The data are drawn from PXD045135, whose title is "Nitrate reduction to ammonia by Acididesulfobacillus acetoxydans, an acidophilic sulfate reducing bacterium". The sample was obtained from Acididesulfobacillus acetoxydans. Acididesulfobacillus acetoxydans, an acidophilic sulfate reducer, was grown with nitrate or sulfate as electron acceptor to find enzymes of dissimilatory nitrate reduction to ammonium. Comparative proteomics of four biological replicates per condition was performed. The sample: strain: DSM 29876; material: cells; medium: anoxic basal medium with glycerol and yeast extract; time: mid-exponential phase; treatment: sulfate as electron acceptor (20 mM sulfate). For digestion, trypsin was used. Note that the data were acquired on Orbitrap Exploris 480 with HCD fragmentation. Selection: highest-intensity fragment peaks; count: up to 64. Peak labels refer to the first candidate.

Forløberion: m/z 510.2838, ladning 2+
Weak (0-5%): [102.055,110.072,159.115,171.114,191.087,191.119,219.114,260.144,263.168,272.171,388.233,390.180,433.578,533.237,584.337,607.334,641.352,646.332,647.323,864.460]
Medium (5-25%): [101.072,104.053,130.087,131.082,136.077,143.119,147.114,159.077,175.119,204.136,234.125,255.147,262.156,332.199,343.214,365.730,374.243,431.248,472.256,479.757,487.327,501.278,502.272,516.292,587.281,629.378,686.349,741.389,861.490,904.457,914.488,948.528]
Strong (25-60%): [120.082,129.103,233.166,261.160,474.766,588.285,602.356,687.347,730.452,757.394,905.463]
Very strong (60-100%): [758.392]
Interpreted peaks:
104.05,imm M
129.10,y1-H2O
130.09,y1-NH3
131.08,a2
147.11,y1
159.08,b2
204.14,y2
261.16,y3
365.73,y7²⁺
374.24,y4
431.25,y8²⁺
474.77,y9²⁺
487.33,y5
501.28,parent-H2O²⁺
533.24,b5
602.36,y6
646.33,b6
730.45,y7
861.49,y8
948.53,y9
Suggested sequence: ASMKDLLGGK
Match confidence: confident
Modifications: none; Calculated mass: 1018.5481 Da; Error: +4.8 ppm; Share of listed intensity explained: 34%; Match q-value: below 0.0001; Protein's organism: Acididesulfobacillus acetoxydans; Residues whose order the peaks leave open: none
Likely interfering peptide: IFAVDEAPR (2+), giving y1 175.12, y2 272.17, b3 332.20, y3 343.21, y4 472.26, y5 587.28, y6 686.35, y7 757.39, y8 904.46